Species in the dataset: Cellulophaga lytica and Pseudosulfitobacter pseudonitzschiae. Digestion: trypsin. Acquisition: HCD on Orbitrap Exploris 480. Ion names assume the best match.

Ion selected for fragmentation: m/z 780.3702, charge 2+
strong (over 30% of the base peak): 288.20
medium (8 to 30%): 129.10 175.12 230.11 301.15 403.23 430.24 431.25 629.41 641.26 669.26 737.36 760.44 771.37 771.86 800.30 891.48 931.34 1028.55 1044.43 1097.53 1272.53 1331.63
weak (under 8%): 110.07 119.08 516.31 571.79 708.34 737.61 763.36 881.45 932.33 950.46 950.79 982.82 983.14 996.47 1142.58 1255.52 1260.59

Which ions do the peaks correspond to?
immonium H = 110.07, y1 = 175.12, y2 = 288.20, y3 = 403.23, y4 = 516.31, y9^2 = 571.79, a7 = 641.26, b7 = 669.26, y12^2 = 708.34, y6 = 760.44, prec-H2O^2 = 771.37, prec-NH3^2 = 771.86, b8 = 800.30, y7 = 891.48, b9 = 931.34, b10 = 1044.43, y9 = 1142.58, b12-NH3 = 1255.52, b12 = 1272.53

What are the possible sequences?
SGGTDNHMMLIDLR [0.99]

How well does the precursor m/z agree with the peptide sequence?
Taking 780.3689 as the calculated m/z, the error equals +1.7 ppm.

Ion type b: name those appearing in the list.
b7, b8, b9, b10 and b12.

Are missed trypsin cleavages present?
The peptide contains none.

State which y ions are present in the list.
y1, y2, y3, y4, y6, y7, y9 and y12.